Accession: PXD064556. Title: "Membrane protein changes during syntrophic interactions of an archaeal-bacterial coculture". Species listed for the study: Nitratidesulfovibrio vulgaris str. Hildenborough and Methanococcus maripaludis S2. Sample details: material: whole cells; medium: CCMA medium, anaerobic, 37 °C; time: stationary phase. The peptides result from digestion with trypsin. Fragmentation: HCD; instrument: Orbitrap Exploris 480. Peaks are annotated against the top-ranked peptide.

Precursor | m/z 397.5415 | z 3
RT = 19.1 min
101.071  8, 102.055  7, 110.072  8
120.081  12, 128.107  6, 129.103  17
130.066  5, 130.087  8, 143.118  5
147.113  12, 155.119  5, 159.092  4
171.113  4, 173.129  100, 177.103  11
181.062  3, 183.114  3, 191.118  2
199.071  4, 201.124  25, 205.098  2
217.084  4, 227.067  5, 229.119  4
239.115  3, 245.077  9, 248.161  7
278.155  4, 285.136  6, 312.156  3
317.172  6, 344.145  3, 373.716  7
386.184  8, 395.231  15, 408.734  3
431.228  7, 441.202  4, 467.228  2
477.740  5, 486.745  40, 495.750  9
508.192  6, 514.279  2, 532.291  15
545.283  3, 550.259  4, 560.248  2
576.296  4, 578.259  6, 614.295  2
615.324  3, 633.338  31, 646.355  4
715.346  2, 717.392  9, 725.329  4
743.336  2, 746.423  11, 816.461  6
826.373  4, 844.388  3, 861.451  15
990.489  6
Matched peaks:
147.11 → y1
248.16 → y2
395.23 → y3
532.29 → y4
633.34 → y5
317.17 → y5²⁺
746.42 → y6
373.72 → y6²⁺
861.45 → y7
431.23 → y7²⁺
990.49 → y8
495.75 → y8²⁺
545.28 → y9²⁺
201.12 → b2
129.10 → y1-H2O
130.09 → y1-NH3
514.28 → y4-H2O
615.32 → y5-H2O
486.75 → y8-H2O²⁺
183.11 → b2-H2O
312.16 → b3-H2O
173.13 → a2
217.08 → int(ED-CO)
227.07 → int(ED-H2O)
229.12 → int(VE)
239.12 → int(TH)
245.08 → int(ED)
285.14 → int(HF)
344.15 → int(VED)
386.18 → int(THF)
467.23 → int(DITH)
102.06 → imm E
110.07 → imm H
120.08 → imm F
Peptide call: TVEDITHFTK, 99%
Modified residues: none; Calculated monoisotopic mass: 1189.5979 Da; Error: +4.0 ppm; Matched intensity: 75%; Cleavages seen: 9 of 9; Taxon: Nitratidesulfovibrio vulgaris; Neutral mass: 1189.603 Da; Order taken from the database: none